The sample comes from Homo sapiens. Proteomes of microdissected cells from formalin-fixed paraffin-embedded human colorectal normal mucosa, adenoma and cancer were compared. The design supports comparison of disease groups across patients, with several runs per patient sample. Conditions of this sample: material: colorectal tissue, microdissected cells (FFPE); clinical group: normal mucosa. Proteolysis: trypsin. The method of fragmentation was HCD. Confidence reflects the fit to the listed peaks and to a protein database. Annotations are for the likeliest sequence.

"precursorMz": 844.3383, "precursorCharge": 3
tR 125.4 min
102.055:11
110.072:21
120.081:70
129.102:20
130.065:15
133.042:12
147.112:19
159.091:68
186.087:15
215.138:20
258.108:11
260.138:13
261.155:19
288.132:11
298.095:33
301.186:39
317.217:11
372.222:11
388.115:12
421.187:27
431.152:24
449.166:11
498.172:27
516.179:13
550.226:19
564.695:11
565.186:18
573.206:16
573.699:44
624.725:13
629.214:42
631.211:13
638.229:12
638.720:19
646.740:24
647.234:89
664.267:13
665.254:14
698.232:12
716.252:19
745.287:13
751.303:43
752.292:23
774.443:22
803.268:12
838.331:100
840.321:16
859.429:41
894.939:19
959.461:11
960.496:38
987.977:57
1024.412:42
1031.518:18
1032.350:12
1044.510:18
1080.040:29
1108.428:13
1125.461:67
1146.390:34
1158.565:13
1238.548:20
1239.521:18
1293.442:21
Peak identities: {"immonium E": 102.06, "immonium H": 110.07, "immonium F": 120.08, "y1-H2O": 129.10, "immonium C(cam)": 133.04, "y1": 147.11, "immonium W": 159.09, "internal LT": 215.14, "internal TW-CO": 260.14, "y2": 261.16, "internal TW": 288.13, "b2": 298.10, "y3": 421.19, "internal SNN[+0.9840]N": 431.15, "b4": 498.17, "y4": 550.23, "b10-H2O^2": 564.70, "b10-NH3^2": 565.19, "b10^2": 573.70, "b5": 629.21, "b11-H2O^2": 638.23, "b11-NH3^2": 638.72, "b11^2": 647.23, "y5": 664.27, "b6-H2O": 698.23, "b6": 716.25, "b13-H2O^2": 745.29, "y6": 751.30, "b7": 803.27, "y7": 838.33, "y8": 1024.41, "b9": 1032.35, "y9-NH3": 1108.43, "y9": 1125.46, "b10": 1146.39, "y10": 1238.55, "b11": 1293.44}
Leading candidate: HC[+57.0215]AEMSSNN[+0.9840]NFLTWSSNEC[+57.0215]NK (prob. 55%) or HC[+57.0215]AEMSSN[+0.9840]NNFLTWSSNEC[+57.0215]NK (prob. 30%) or HC[+57.0215]AEMSSNNN[+0.9840]FLTWSSNEC[+57.0215]NK (prob. 10%)
The site of the modification is ambiguous.
Protein's organism: Homo sapiens